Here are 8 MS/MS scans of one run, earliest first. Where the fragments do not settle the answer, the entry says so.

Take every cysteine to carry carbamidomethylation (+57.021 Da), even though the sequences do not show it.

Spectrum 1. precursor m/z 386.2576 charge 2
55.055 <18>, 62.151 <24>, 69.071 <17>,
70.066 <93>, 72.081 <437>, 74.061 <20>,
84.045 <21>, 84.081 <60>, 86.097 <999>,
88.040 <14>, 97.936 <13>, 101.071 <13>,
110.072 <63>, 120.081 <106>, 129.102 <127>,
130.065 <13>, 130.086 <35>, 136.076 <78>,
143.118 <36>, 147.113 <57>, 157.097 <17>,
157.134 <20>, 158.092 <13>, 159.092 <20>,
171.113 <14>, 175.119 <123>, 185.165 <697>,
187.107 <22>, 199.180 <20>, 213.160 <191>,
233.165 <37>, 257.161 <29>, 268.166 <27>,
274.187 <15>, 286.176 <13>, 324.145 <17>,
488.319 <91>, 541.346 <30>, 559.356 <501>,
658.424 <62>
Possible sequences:
  LVATLVR, probability 0.90
Modified residues: none; Explained intensity: 79%
Fragment annotation: V immonium at 72.08, T immonium at 74.06, L/I immonium at 86.10, internal VA-CO at 143.12, y1-NH3 at 158.09, internal VA at 171.11, y1 at 175.12, a2 at 185.17, b2 at 213.16, y2-NH3 at 257.16, internal ATL-H2O at 268.17, y2 at 274.19, internal ATL at 286.18, y4 at 488.32, y5-H2O at 541.35, y5 at 559.36, y6 at 658.42

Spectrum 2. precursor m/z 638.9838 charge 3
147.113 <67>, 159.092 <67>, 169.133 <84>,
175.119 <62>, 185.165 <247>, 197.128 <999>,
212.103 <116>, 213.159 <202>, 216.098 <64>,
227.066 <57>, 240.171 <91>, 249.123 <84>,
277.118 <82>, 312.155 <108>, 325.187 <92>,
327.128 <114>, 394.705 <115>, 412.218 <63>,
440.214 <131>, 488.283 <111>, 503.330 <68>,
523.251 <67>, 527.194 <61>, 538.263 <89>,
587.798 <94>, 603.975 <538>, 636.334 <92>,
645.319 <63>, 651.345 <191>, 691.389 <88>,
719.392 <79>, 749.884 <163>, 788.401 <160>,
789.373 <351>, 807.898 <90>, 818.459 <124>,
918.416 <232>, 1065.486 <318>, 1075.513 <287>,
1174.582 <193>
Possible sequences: none found

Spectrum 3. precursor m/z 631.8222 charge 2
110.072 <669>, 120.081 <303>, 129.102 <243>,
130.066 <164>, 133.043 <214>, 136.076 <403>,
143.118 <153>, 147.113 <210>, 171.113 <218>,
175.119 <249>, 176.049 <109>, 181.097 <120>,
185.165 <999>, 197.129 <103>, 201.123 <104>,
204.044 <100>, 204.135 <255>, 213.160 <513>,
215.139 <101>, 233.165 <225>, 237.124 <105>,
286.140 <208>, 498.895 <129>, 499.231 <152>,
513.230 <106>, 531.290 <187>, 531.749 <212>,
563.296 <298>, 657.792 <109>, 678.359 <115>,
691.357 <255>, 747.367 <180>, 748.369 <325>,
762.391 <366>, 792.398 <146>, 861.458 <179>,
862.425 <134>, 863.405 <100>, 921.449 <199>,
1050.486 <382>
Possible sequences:
  LVEEMNASGKGK, probability 0.85
  something unlisted, probability 0.15
Modified residues: none; Explained intensity: 32%
Fragment annotation: y1-H2O at 129.10, y1 at 147.11, a2 at 185.17, y2 at 204.14, b2 at 213.16, y8 at 792.40, y9 at 921.45, y10 at 1050.49

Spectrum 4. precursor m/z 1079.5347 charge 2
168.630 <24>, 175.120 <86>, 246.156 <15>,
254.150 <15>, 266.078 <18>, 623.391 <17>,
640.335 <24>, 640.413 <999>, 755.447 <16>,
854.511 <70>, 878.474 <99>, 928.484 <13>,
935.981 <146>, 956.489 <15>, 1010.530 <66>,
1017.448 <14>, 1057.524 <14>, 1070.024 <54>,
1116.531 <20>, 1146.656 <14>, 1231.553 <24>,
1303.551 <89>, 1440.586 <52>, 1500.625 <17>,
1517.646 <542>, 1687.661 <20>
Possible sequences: no reliable match

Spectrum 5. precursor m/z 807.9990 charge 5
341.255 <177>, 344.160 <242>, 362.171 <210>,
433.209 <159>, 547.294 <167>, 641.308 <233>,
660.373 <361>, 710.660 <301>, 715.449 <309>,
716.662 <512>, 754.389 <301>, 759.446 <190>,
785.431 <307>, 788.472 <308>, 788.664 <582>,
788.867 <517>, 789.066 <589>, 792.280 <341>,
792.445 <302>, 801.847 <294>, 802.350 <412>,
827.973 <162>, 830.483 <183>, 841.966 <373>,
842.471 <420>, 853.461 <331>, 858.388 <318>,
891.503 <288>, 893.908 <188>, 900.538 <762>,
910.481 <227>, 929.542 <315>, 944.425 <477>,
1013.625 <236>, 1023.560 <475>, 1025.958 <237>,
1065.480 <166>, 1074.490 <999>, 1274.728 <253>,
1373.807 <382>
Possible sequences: unknown

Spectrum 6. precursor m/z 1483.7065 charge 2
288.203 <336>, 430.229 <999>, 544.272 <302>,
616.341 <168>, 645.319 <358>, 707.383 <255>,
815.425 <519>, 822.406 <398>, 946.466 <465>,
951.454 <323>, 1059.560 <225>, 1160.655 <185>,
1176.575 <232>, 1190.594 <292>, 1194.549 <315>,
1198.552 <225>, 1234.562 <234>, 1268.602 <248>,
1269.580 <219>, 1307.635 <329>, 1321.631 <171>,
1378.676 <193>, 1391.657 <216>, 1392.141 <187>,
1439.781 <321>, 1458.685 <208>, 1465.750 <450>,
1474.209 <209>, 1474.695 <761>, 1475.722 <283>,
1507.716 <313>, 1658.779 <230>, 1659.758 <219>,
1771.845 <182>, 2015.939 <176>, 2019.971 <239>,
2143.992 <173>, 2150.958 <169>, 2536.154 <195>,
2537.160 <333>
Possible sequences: not identified

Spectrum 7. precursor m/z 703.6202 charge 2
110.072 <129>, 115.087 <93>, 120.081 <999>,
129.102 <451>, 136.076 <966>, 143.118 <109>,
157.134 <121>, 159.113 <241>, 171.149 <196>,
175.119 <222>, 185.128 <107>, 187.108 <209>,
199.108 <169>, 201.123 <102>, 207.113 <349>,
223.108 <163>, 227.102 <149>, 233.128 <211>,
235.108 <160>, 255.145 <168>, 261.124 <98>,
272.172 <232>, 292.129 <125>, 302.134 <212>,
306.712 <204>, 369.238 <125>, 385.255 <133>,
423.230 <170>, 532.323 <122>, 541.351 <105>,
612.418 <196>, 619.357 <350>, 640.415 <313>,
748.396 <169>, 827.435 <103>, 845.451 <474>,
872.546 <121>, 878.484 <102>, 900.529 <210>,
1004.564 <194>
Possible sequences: unknown

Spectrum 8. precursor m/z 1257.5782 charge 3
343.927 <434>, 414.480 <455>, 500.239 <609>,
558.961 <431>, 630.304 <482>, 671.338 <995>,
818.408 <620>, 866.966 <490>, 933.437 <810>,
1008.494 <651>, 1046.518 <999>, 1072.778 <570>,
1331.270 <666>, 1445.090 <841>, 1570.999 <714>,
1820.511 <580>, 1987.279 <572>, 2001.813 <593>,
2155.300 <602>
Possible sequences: unknown

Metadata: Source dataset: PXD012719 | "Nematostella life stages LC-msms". The specimen is from Nematostella vectensis. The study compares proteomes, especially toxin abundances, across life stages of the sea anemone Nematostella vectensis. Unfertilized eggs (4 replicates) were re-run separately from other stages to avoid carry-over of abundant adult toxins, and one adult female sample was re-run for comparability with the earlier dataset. Digested with trypsin. Peptides were fragmented with HCD and the spectra were recorded on Q Exactive.